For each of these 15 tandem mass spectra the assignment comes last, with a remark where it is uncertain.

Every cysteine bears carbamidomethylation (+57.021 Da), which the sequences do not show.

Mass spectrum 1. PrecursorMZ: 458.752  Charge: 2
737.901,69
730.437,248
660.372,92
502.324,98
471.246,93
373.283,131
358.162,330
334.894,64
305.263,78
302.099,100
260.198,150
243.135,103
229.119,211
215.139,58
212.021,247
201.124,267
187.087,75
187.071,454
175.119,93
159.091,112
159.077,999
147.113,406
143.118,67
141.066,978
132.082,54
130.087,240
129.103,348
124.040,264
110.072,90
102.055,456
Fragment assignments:
imm. E 102.055
y1-H2O 129.103
y1-NH3 130.087
y1 147.113
a2 159.077
b2 187.071
internal DI-CO 201.124
internal IE-CO 215.139
internal DI 229.119
internal IE 243.135
y2 260.198
b3 302.099
internal EDI 358.162
y3 373.283
internal DIEL 471.246
y4 502.324
y6 730.437
Ranking:
#1 GEDIELLK (98%)
Modified residues: none
Matched intensity: 67%
Source protein: Small ribosomal subunit protein uS3 (rpsC, Q0K625)
Protein positions: 81-88
Measured neutral mass: 915.489 Da

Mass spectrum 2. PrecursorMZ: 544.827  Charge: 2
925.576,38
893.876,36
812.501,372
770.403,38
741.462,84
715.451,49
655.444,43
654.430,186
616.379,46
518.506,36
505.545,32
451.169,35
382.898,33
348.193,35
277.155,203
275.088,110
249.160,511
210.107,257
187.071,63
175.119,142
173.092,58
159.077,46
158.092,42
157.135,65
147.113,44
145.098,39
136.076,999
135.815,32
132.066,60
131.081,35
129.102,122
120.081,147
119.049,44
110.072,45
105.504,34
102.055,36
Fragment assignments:
internal AS-CO 131.081
imm. Y 136.076
y1-NH3 158.092
internal AS 159.077
y1 175.119
a2 249.160
b2 277.155
b3 348.193
y6 654.430
y7 741.462
y8 812.501
y9 925.576
Ranking:
#1 YLASPGLVIR (85%)
Modified residues: none
Matched intensity: 64%
Source protein: Conserved hypothetical membrane associated protein (H16_B0220, Q0K4Q3)
Protein positions: 327-336
Measured neutral mass: 1087.639 Da

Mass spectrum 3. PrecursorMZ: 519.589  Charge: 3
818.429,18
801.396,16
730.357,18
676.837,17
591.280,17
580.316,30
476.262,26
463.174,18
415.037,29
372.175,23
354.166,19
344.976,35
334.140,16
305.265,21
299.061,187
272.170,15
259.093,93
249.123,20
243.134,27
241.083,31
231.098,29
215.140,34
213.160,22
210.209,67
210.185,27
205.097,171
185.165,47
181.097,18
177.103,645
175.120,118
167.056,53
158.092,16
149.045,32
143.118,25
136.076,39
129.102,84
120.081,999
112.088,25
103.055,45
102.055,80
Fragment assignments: -
Ranking: no confident match
Measured neutral mass: 1555.745 Da

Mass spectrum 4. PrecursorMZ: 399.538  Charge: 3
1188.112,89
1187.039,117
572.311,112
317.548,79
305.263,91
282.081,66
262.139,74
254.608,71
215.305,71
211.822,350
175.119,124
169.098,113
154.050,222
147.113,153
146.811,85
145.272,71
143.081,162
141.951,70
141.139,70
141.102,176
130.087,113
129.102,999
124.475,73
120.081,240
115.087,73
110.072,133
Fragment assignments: -
Ranking: not identified
Measured neutral mass: 1195.592 Da

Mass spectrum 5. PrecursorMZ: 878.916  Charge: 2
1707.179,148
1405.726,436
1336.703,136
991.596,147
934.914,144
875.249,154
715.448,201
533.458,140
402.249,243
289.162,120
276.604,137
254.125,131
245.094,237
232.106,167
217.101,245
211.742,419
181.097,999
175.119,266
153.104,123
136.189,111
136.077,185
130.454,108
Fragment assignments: -
Ranking: no reliable match
Measured neutral mass: 1755.817 Da

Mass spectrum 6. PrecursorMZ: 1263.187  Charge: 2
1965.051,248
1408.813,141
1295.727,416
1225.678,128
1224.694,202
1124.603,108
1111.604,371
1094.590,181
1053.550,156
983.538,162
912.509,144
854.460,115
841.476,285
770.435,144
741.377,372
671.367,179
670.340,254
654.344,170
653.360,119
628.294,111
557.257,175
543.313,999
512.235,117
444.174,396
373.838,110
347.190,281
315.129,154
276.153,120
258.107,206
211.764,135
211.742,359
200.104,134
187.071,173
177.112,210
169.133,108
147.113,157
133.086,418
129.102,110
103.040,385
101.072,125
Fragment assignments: -
Ranking: no reliable match
Measured neutral mass: 2524.359 Da

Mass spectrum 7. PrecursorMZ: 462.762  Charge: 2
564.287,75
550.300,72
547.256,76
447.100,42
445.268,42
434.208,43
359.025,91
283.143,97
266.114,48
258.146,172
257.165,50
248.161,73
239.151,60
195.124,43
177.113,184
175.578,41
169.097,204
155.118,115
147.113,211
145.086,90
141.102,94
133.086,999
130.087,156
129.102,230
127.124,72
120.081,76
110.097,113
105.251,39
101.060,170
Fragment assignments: -
Ranking: no reliable match
Measured neutral mass: 923.509 Da

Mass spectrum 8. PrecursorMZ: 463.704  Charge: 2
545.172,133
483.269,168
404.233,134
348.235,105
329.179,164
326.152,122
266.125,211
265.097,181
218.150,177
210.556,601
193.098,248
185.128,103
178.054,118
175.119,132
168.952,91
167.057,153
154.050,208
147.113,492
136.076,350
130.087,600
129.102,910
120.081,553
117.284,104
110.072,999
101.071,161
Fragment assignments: -
Ranking: unassigned
Measured neutral mass: 925.393 Da

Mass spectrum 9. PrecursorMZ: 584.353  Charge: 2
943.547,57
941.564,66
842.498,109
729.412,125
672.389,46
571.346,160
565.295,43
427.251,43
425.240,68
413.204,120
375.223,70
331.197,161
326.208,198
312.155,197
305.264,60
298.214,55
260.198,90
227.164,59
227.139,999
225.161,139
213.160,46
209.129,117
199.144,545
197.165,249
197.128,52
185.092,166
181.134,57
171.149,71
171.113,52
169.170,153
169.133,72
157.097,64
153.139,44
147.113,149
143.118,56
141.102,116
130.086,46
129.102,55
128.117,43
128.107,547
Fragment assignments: -
Ranking: unknown
Measured neutral mass: 1166.691 Da

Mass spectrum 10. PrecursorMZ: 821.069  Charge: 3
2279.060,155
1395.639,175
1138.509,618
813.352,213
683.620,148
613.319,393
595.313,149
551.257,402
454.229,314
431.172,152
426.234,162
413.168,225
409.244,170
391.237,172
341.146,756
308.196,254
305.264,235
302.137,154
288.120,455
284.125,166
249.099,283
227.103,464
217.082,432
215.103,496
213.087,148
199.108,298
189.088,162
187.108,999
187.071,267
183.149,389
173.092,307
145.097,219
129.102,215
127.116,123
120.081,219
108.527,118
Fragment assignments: -
Ranking: unknown
Measured neutral mass: 2460.185 Da

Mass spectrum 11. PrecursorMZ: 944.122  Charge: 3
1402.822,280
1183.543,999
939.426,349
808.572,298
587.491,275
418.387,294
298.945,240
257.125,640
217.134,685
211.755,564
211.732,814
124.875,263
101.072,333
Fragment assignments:
a2 101.072
b3 257.125
y10 939.426
y12 1183.543
Ranking:
#1 AGQVFINNYGAGGGVELPFGGTGQSGYGR (60%)
Measured neutral mass: 2829.344 Da

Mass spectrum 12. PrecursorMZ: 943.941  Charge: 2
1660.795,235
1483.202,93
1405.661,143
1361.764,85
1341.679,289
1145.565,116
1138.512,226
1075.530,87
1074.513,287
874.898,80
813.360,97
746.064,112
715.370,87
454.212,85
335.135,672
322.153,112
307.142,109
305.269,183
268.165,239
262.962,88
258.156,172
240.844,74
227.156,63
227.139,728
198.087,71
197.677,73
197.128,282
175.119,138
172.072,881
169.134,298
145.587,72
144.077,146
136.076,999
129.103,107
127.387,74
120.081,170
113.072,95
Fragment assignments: -
Ranking: unassigned
Measured neutral mass: 1885.867 Da

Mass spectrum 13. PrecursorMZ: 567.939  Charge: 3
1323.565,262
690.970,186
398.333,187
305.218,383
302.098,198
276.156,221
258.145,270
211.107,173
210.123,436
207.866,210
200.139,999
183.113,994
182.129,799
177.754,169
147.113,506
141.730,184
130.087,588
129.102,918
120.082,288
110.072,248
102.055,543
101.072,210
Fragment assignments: -
Ranking: no confident match
Measured neutral mass: 1700.795 Da

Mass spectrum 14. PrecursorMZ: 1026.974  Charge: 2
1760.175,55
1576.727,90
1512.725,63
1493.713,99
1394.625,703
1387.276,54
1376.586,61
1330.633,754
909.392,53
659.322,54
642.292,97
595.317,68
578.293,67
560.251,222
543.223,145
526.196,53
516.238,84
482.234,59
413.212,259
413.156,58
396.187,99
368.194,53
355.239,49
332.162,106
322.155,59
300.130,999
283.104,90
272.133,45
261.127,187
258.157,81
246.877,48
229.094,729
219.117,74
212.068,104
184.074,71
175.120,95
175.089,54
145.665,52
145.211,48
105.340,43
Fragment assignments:
y1 175.120
b2-NH3 212.068
b2 229.094
y2-CH4SO 258.157
internal IM(ox) 261.127
a3 272.133
b3-NH3 283.104
b3 300.130
y2 322.155
b4-NH3 396.187
b4 413.212
b5-NH3 543.223
b5 560.251
b6-CH4SO 595.317
b6-NH3 642.292
b6 659.322
y7 909.392
y12-CH4SO 1330.633
y12 1394.625
y13 1493.713
Ranking:
#1 NNAIM(ox)VPMASVLTDEEM(ox)R (90%)
Modified residues: oxidation on M5 and oxidation on M17
Matched intensity: 80%
Source protein: C-type cytochrome (H16_A3451, Q0K652)
Protein positions: 94-111
Measured neutral mass: 2051.933 Da

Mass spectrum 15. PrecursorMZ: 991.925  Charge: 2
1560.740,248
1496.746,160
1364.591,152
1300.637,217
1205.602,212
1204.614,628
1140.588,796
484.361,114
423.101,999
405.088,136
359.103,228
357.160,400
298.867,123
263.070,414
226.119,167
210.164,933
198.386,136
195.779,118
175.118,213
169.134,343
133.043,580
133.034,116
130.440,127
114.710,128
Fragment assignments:
imm. C(cam) 133.043
y1 175.118
b2 263.070
internal CPV 357.160
b3-CH4SO 359.103
b3-H2O 405.088
b3 423.101
y10 1204.614
y11-CH4SO 1300.637
y13-CH4SO 1496.746
y13 1560.740
Ranking:
#1 M(ox)DCPVCPQTQLVM(ox)SER (90%)
Modified residues: oxidation on M1 and oxidation on M13
Matched intensity: 55%
Source protein: Transcription factor zinc-finger domain-containing protein (H16_B1492, Q0K144)
Protein positions: 1-16
Measured neutral mass: 1981.835 Da

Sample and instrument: The biological source of the sample is Cupriavidus necator H16. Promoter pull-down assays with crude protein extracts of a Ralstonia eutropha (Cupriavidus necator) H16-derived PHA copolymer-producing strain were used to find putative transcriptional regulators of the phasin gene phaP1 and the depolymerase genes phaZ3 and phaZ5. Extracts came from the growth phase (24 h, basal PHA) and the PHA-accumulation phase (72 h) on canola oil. The digesting enzyme was trypsin. The instrument in this experiment was Q Exactive HF. Peaks come from MaxQuant's processed lists, in which most multiply charged fragments are given as 1+.